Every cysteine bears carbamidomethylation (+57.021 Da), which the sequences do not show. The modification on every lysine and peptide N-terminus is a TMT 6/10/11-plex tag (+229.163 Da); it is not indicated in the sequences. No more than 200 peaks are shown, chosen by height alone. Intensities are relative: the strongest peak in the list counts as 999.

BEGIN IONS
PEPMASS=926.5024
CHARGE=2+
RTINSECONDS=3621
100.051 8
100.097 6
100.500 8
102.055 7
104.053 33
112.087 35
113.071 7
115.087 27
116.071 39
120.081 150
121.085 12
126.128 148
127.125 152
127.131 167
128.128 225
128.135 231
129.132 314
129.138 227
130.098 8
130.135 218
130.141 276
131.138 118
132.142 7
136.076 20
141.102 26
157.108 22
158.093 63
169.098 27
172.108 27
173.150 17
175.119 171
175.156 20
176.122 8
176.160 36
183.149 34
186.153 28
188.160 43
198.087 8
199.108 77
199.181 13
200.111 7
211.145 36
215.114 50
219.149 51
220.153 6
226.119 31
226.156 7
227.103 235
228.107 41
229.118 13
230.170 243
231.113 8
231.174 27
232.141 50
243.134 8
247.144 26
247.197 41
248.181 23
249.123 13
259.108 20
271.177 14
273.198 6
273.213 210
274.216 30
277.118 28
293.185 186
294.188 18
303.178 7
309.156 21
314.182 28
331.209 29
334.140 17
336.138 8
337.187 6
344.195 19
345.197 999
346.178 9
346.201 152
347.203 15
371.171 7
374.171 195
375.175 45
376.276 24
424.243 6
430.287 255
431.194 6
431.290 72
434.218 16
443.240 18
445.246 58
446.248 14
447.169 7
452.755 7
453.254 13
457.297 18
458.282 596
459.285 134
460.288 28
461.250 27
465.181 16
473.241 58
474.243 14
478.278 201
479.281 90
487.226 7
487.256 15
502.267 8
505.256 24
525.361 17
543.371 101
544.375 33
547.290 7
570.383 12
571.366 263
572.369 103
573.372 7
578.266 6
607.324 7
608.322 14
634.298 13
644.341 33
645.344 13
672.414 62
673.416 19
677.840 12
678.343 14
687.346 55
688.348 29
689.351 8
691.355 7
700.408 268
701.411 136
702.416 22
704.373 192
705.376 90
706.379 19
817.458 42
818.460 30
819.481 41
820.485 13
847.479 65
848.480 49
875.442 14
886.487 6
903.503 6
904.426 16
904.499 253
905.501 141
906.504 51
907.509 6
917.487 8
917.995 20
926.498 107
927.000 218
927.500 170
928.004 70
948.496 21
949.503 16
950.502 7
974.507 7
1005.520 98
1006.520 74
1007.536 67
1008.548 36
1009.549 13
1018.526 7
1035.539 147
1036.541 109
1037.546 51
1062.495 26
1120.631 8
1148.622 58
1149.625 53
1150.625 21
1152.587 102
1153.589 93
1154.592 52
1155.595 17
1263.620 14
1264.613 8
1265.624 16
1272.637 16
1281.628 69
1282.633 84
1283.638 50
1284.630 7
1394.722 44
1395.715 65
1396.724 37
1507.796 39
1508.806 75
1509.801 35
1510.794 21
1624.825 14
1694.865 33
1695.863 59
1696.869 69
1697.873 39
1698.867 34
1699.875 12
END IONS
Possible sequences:
* DLIEFGMIPEFVGR	very high
Modifications: only the fixed ones | Monoisotopic mass: 1850.9803 Da | Matched intensity: 84% | Bonds covered: 13 of 13 | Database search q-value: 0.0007 | Protein match: ATP-dependent clpX-like chaperone, mitochondrial (Clpx, Q9JHS4) | Location: 487-500 | Protein's organism: Mus musculus
Fragment annotation: 102.055 (Imm-E), 104.053 (Imm-M), 112.087 (Imm-R-NH3), 120.081 (Imm-F), 121.085 (Imm-F M+1), 126.128 (reporter), 127.125 (reporter), 127.131 (reporter), 128.128 (reporter), 128.135 (reporter), 129.132 (reporter), 129.138 (reporter), 130.135 (reporter), 130.141 (reporter), 131.138 (reporter), 132.142 (reporter M+1), 157.108 (y1-H2O), 158.093 (y1-NH3), 175.119 (y1), 176.122 (y1 M+1), 183.149 (int(IP-CO)), 199.108 (int(PE-CO)), 200.111 (int(PE-CO) M+1), 211.145 (int(IP)), 215.114 (y2-NH3), 219.149 (int(FV-CO)), 220.153 (int(FV-CO) M+1), 227.103 (int(PE)), 228.107 (int(PE) M+1), 230.170 (intact tag), 231.174 (intact tag M+1), 232.141 (y2), 243.134 (int(IE)), 247.144 (int(FV)), 249.123 (int(EF-CO)), 259.108 (int(EF-H2O)), 277.118 (int(EF)), 314.182 (y3-NH3), 331.209 (y3), 334.140 (int(EFG)), 336.138 (int(FGM)), 345.197 (b1), 346.201 (b1 M+1), 347.203 (b1 M+2), 374.171 (int(PEF)), 375.175 (int(PEF) M+1), 430.287 (a2), 431.290 (a2 M+1), 458.282 (b2), 459.285 (b2 M+1), 460.288 (b2 M+2), 461.250 (y4-NH3), 465.181 (int(EFGM)), 473.241 (int(PEFV)), 474.243 (int(PEFV) M+1), 478.278 (y4), 479.281 (y4 M+1), 487.256 (int(IPEF)), 543.371 (a3), 544.375 (a3 M+1), 571.366 (b3), 572.369 (b3 M+1), 573.372 (b3 M+2), 607.324 (y5), 672.414 (a4), 673.416 (a4 M+1), 687.346 (y6-NH3), 688.348 (y6-NH3 M+1), 689.351 (y6-NH3 M+2), 700.408 (b4), 701.411 (b4 M+1), 702.416 (b4 M+2), 704.373 (y6), 705.376 (y6 M+1), 706.379 (y6 M+2), 817.458 (y7), 818.460 (y7 M+1), 819.481 (a5), 820.485 (a5 M+1), 847.479 (b5), 848.480 (b5 M+1), 886.487 (b6-H2O), 904.499 (b6), 905.501 (b6 M+1), 906.504 (b6 M+2), 907.509 (b6 M+3), 917.487 (prec-H2O++), 926.498 (prec++), 927.000 (prec++ M+1), 927.500 (prec++ M+2), 928.004 (prec++ M+3), 948.496 (y8), 949.503 (y8 M+1), 950.502 (y8 M+2), 1005.520 (y9), 1006.520 (y9 M+1), 1035.539 (b7), 1036.541 (b7 M+1), 1037.546 (b7 M+2), 1120.631 (a8), 1148.622 (b8), 1149.625 (b8 M+1), 1150.625 (b8 M+2), 1152.587 (y10), 1153.589 (y10 M+1), 1154.592 (y10 M+2), 1155.595 (y10 M+3), 1263.620 (y11-H2O), 1264.613 (y11-H2O M+1), 1281.628 (y11), 1282.633 (y11 M+1), 1283.638 (y11 M+2), 1284.630 (y11 M+3), 1394.722 (y12), 1395.715 (y12 M+1), 1396.724 (y12 M+2), 1507.796 (y13)

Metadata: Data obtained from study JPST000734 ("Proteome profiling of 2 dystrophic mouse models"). Sample from Mus musculus. Recorded for this sample: strain: C57BL/6 background; material: tibialis anterior muscle; health: mixed: healthy and Duchenne muscular dystrophy models; multiplexed genotypes: wild type, mdx, mdx52 (3 mice each); fraction: IEF fraction 21. Digested with trypsin. Data were collected with HCD fragmentation on Q Exactive.